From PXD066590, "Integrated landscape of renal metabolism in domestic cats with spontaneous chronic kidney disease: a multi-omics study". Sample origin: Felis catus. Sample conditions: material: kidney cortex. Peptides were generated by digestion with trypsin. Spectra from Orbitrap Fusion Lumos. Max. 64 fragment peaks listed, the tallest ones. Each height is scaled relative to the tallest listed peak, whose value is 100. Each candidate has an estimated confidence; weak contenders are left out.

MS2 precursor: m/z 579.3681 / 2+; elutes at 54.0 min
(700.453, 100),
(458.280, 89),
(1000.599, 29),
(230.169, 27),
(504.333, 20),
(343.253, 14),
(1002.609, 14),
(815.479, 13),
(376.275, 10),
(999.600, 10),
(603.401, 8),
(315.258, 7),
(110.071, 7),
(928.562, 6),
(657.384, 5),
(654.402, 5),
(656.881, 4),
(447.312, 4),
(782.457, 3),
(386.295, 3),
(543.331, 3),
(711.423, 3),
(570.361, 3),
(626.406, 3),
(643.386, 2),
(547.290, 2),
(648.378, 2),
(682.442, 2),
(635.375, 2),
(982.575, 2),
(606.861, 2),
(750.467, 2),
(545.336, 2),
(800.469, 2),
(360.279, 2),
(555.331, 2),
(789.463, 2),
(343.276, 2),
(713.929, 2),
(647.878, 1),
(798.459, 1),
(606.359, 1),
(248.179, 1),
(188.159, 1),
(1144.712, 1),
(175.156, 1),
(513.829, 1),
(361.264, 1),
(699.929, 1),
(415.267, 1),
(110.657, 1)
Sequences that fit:
- (tmt)-LDPVGAK(tmt)	99%
Modifications: a TMT 6/10/11-plex tag on the N-terminus and a TMT 6/10/11-plex tag on K7
Formula: C47[13C]8H94N10[15N]2O14
Calculated monoisotopic mass: 1156.7222 Da
Precursor error: -0.4 ppm
Explained intensity: 72%
Backbone bonds with an ion: 6 of 6
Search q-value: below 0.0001
Source protein: GrpE protein homolog (GRPEL1, A0ABI7ZW97)
Position in protein: 163-169
Species: Felis catus
Precursor neutral mass: 1156.722 Da
Order taken from the database: none
Peak identities: 230.169 -> whole tag; 315.258 -> a1; 343.253 -> b1; 376.275 -> y1; 447.312 -> y2; 458.280 -> b2; 504.333 -> y3; 555.331 -> b3; 570.361 -> precursor-H2O²⁺; 603.401 -> y4; 626.406 -> a4; 654.402 -> b4; 700.453 -> y5; 711.423 -> b5; 782.457 -> b6; 798.459 -> y6-NH3; 815.479 -> y6